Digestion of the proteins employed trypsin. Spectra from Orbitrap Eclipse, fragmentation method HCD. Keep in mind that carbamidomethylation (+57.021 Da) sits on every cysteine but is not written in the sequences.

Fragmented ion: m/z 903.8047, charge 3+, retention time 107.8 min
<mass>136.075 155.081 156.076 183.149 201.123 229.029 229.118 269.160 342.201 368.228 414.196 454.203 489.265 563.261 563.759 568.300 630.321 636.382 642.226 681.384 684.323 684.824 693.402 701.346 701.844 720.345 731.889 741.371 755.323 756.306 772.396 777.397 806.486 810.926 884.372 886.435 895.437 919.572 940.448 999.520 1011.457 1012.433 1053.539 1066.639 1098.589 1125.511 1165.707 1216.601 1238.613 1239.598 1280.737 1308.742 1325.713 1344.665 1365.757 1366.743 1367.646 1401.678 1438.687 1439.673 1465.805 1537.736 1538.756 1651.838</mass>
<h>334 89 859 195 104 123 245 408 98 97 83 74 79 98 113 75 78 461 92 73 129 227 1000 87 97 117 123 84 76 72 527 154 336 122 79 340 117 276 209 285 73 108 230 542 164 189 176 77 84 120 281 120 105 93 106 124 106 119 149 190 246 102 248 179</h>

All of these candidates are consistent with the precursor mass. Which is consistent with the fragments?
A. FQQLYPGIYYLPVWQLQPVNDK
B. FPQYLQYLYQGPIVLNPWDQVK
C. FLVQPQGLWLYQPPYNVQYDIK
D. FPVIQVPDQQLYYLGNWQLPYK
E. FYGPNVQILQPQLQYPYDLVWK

Choose B, FPQYLQYLYQGPIVLNPWDQVK.

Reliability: near certain
Identified fragments: 772.396 [y6] | 886.435 [y7] | 136.075 [imm Y] | 999.520 [y8] | 1053.539 [b8] | 940.448 [b7] | 1098.589 [y9] | 777.397 [b6] | 1308.742 [y11] | 1401.678 [b11] | 1365.757 [y12] | 1344.665 [b10] | 489.265 [y4] | 630.321 [internal PQYLQ] | 1216.601 [b9]
Apparently also in the isolation window: DLLGQDVFLIGPPGPLR/2 at m/z 904.01, with 229.118 [b2] | 342.201 [b3] | 636.382 [y6] | 693.402 [y7] | 741.371 [b7] | 806.486 [y8] | 919.572 [y9] | 1066.639 [y10] | 1165.707 [y11] | 1280.737 [y12] | 1465.805 [y14]